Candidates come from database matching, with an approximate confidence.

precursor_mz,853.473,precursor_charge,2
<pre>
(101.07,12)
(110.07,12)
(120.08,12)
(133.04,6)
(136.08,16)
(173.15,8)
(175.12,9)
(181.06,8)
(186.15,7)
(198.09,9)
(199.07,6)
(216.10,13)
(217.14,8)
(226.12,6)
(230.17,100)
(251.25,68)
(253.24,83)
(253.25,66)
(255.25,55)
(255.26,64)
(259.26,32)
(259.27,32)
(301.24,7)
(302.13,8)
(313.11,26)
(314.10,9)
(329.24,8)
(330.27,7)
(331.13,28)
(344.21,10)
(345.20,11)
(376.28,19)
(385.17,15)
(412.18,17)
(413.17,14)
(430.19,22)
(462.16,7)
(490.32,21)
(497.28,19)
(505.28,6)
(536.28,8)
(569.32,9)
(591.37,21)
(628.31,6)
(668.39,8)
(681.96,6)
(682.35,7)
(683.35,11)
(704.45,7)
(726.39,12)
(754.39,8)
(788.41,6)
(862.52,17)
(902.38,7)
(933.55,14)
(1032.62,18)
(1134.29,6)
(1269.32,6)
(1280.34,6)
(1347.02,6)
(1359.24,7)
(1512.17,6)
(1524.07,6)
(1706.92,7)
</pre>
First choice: QSDVMIVAGTLTNK(tmt)
Chance of being right: 0.99
Alternative assignments: none in contention
Modifications: a TMT 6/10/11-plex tag on K14 | Chemical formula: C70[13C]4H129N18[15N]O24S | Calculated monoisotopic mass: 1704.9283 Da | Matched intensity: 35% | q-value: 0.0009 | Observed mass: 1704.931 Da | Stretches of unproven order: Q1-S2, M5-I6, G9-T10
Peak labels:
<pre>
(101.07,12) (a1+)
(110.07,12) (?)
(120.08,12) (?)
(133.04,6) (?)
(136.08,16) (?)
(173.15,8) (?)
(175.12,9) (?)
(181.06,8) (?)
(186.15,7) (?)
(198.09,9) (b2-H2O+)
(199.07,6) (b2-NH3+)
(216.10,13) (b2+)
(217.14,8) (?)
(226.12,6) (?)
(230.17,100) (intact tag)
(251.25,68) (?)
(253.24,83) (?)
(253.25,66) (?)
(255.25,55) (?)
(255.26,64) (?)
(259.26,32) (?)
(259.27,32) (?)
(301.24,7) (?)
(302.13,8) (internal SDV)
(313.11,26) (b3-H2O+)
(314.10,9) (b3-NH3+)
(329.24,8) (?)
(330.27,7) (?)
(331.13,28) (b3+)
(344.21,10) (?)
(345.20,11) (?)
(376.28,19) (y1+)
(385.17,15) (?)
(412.18,17) (b4-H2O+)
(413.17,14) (b4-NH3+)
(430.19,22) (b4+)
(462.16,7) (?)
(490.32,21) (y2+)
(497.28,19) (?)
(505.28,6) (?)
(536.28,8) (?)
(569.32,9) (?)
(591.37,21) (y3+)
(628.31,6) (?)
(668.39,8) (?)
(681.96,6) (?)
(682.35,7) (?)
(683.35,11) (?)
(704.45,7) (y4+)
(726.39,12) (?)
(754.39,8) (?)
(788.41,6) (?)
(862.52,17) (y6+)
(902.38,7) (?)
(933.55,14) (y7+)
(1032.62,18) (y8+)
(1134.29,6) (?)
(1269.32,6) (?)
(1280.34,6) (?)
(1347.02,6) (?)
(1359.24,7) (?)
(1512.17,6) (?)
(1524.07,6) (?)
(1706.92,7) (?)
</pre>

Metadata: This sample is of Mytilus galloprovincialis origin. The sample: material: oocytes; multiplexed conditions: seawater control, DMSO 1.5 M, ethylene glycol 1.5 M, each cryoprotectant with flash freezing or monitored slow freezing; fraction: 4. Proteins were proteolysed with trypsin. Instrument: LTQ Orbitrap Elite.